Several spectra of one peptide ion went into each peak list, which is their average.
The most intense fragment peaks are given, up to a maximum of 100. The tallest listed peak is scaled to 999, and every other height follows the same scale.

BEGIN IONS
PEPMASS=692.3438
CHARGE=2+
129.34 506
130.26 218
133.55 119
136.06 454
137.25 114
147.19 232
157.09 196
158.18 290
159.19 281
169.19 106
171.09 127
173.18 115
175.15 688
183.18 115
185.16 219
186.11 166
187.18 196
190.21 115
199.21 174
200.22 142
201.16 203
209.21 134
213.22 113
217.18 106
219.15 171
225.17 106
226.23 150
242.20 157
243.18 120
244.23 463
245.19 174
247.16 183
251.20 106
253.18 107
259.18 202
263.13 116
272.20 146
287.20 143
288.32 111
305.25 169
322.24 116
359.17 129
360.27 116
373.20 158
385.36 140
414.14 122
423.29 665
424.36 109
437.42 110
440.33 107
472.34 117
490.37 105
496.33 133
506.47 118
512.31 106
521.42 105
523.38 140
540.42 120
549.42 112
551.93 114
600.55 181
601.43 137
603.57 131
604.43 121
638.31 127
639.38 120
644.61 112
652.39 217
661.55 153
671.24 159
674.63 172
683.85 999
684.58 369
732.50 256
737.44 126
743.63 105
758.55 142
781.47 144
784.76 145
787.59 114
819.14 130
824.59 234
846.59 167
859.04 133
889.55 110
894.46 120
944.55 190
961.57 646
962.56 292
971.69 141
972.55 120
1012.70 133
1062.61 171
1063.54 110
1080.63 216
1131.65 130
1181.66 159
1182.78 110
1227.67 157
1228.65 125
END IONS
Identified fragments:
- y1 +R, 175.15
- y2 +F, 322.24
- y3 +T, 423.29
- y5 +ND, 652.39
- y6 +E, 781.47
- y7 +I, 894.46
- y8 +W, 1080.63
- y9 +F, 1227.67
- b3 +RFW, 490.37
- b4 +I, 603.57
- b5 +E, 732.50
- b6 +N, 846.59
- b7 +D, 961.57
- b8 +T, 1062.61
- y1-NH3, 158.18
- y2-NH3, 305.25
- b2-NH3, 287.20
- b3-H2O, 472.34
- b7-NH3, 944.55
- a1, 129.34
- immonium W, 159.19
- y3+i, 424.36
- b7+i, 962.56
- y9+i, 1228.65
Best match: RFWIENDTFR (0.99)
Modifications: none; Chemical formula: C64H90N18O17; Calculated monoisotopic mass: 1382.6731 Da; Explained intensity: 33%; Cleavages seen: 9 of 9

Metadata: The biological source of the sample is Zea mays. Fragmentation | HCD. MS2 resolution: low (0.5 m/z tolerance).